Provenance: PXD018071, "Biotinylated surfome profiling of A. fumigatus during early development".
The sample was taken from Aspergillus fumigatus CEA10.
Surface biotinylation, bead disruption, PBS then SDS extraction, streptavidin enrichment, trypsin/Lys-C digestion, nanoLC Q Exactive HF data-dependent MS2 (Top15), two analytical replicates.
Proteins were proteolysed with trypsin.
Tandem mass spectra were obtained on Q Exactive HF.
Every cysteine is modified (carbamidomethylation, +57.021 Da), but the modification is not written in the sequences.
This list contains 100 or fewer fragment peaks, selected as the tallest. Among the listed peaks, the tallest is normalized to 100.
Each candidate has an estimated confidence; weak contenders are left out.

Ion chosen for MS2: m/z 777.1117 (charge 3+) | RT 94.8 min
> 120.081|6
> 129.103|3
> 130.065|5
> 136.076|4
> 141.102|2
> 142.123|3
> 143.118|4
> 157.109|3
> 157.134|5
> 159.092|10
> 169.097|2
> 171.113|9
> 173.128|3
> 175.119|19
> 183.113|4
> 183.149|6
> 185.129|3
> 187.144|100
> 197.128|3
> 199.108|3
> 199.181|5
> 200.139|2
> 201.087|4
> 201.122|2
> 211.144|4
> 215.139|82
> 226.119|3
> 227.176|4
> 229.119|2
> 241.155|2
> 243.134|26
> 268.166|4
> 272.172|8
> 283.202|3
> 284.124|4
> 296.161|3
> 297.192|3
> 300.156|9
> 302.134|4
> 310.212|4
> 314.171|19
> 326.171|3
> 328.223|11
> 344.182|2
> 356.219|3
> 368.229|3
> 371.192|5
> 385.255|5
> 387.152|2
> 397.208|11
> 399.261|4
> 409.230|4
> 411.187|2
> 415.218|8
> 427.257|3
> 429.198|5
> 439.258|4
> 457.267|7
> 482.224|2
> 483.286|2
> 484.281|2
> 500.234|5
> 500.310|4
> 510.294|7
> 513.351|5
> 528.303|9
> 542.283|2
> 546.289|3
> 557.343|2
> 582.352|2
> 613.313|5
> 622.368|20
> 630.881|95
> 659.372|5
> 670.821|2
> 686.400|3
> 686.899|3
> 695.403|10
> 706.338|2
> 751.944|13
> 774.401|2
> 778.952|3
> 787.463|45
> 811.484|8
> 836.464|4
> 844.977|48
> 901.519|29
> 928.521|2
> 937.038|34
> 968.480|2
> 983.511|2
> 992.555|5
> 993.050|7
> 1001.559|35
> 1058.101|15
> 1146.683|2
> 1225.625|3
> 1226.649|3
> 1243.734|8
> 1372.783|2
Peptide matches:
1. TLIEAIDAIEPPVRPSNKPLR - favoured, 75%
2. TLLEAIDAIEPPVRPSNKPLR - outside chance, 20%
I/L variants: identical fragment masses.
Annotated peaks under the best match:
mz,ion
157.109,y1-H2O+
157.134,AI-CO internal
175.119,y1+
183.149,PL-CO internal
185.129,AI internal
187.144,a2+
197.128,b2-H2O+
199.181,LI-CO internal
201.087,EA internal
201.122,ID-CO internal
211.144,PL internal
215.139,b2+
227.176,LI internal
229.119,ID internal
243.134,IE internal
296.161,IEA-H2O internal
300.156,AID internal
310.212,b3-H2O+
314.171,IEA internal
328.223,b3+
356.219,LIE internal
368.229,y3-NH3+
371.192,AIDA internal
385.255,y3+
427.257,LIEA internal
429.198,EAID internal
439.258,b4-H2O+
457.267,b4+
500.310,a5+
510.294,b5-H2O+
513.351,y4+
528.303,b5+
582.352,y10++
622.368,y11-NH3++
630.881,y11++
686.400,y12-H2O++
686.899,y12-H2O++ M+1
695.403,y12++
751.944,y13++
778.952,y14-NH3++
787.463,y14++
811.484,y7+
836.464,y15-NH3++
844.977,y15++
901.519,y16++
928.521,y17-NH3++
937.038,y17++
992.555,y18-H2O++
993.050,y18-NH3++
1001.559,y18++
1058.101,y19++
1146.683,y10-NH3+
1243.734,y11-NH3+
1372.783,y12-NH3+